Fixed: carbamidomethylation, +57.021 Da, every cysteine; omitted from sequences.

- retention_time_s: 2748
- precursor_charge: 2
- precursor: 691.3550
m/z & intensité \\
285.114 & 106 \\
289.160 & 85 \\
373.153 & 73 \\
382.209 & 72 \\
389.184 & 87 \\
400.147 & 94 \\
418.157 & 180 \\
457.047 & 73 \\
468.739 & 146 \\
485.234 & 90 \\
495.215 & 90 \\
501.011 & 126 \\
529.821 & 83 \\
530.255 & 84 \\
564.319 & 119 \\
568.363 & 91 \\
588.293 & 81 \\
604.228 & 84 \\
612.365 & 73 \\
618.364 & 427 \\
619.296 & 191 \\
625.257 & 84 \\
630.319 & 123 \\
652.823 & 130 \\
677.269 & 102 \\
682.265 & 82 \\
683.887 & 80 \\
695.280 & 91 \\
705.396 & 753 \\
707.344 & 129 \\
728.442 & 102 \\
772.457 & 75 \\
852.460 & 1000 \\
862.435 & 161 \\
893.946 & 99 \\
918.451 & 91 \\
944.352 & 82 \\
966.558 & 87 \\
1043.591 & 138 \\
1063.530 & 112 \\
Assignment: STNNLFSPFNLK
Assignment confidence: strong, 90%
Alternatives: none in contention
Monoisotopic mass: 1380.7038 Da | Error: -6.0 ppm | Bond coverage: 3 of 11 | Order not fixed by the main ion series: S1-L5, P8-K12
Assignments:
* 285.11 = b(3)-H2O
* 400.15 = b(4)-NH3
* 530.26 = b(5)
* 618.36 = y(5)
* 705.40 = y(6)
* 852.46 = y(7)

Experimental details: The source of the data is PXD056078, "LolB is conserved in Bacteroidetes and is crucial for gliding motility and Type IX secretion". The sample derives from Flavobacterium johnsoniae. Peptides were produced with trypsin as the protease. Instrument of acquisition: timsTOF Pro.